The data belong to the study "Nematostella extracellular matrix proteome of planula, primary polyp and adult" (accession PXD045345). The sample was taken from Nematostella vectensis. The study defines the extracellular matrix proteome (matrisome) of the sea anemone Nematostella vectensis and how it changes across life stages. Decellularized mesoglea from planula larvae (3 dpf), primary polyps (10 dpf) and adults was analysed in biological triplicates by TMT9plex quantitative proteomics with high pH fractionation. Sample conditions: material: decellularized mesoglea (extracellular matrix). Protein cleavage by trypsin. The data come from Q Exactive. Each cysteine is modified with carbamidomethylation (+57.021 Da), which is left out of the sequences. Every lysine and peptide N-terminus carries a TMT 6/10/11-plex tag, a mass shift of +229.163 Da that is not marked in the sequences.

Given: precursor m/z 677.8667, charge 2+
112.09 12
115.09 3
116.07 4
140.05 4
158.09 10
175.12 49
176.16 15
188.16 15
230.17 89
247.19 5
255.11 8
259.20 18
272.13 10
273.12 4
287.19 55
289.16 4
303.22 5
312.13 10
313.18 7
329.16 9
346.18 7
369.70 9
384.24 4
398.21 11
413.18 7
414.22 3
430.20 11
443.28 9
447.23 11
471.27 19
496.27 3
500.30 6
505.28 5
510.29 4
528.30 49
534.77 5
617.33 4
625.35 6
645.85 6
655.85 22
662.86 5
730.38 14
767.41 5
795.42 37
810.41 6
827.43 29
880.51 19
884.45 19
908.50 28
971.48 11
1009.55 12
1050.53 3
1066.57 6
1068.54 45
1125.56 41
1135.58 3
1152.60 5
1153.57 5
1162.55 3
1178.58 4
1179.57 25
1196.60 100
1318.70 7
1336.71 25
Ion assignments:
175.12 → y1 +R
289.16 → y2 +N
346.18 → y3 +G
447.23 → y4 +T
617.33 → y6 +GI
730.38 → y7 +P(ox)
827.43 → y8 +P
414.22 → y8^2+
884.45 → y9 +G
971.48 → y10 +S
1068.54 → y11 +P
534.77 → y11^2+
287.19 → b1 +G
384.24 → b2 +P
471.27 → b3 +S
528.30 → b4 +G
625.35 → b5 +P
795.42 → b7 +P(ox)G
908.50 → b8 +I
1009.55 → b9 +T
1066.57 → b10 +G
158.09 → y1-NH3
272.13 → y2-NH3
329.16 → y3-NH3
430.20 → y4-NH3
810.41 → y8-NH3
1050.53 → y11-H2O
510.29 → b4-H2O
259.20 → a1
443.28 → a3
500.30 → a4
880.51 → a8
255.11 → TGN-H2O internal
273.12 → TGN internal
112.09 → R-NH3 immonium
230.17 → whole tag
Sequence: GPSGPP(ox)GITGNR, 90%
Formula: C54[13C]4H96N17[15N]O19 | Monoisotopic mass: 1353.7204 Da | Mass error: -1.1 ppm | Explained intensity: 64% | Backbone bonds with an ion: 11 of 11 | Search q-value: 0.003 | Protein: Uncharacterized protein (NEMVEDRAFT_v1g204742, A7S046) | Protein's organism: Nematostella vectensis